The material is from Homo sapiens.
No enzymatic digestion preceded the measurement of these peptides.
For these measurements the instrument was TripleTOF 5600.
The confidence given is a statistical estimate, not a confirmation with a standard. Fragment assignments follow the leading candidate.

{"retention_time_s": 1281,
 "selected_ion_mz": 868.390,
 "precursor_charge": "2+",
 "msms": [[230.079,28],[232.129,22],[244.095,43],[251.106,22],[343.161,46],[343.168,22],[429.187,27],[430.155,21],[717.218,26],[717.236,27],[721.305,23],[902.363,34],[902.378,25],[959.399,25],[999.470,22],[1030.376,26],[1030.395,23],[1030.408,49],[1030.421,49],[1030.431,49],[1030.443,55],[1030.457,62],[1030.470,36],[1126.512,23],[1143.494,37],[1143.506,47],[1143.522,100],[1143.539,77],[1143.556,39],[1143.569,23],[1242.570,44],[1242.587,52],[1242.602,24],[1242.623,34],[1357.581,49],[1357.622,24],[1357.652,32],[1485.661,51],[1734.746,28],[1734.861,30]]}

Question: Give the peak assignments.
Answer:
251.11 → y2 +MT
230.08 → b2 +ND
430.16 → b4 +EA
902.36 → b8
959.40 → b9 +G
1030.42 → b10 +A
1143.51 → b11 +I
1242.57 → b12 +V
1357.62 → b13 +D
1485.66 → b14 +Q
343.16 → internal VDQ
429.19 → internal HYGA

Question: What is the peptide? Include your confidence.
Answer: NDEAATHYGAIVDQMT (0.99)

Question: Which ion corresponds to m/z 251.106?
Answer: Assignment for m/z 251.106: y2, i.e. the last 2 residues (MT), charge 1+.

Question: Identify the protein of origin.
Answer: Lysosomal alpha-mannosidase (MAN2B1, O00754), residues 158 to 173.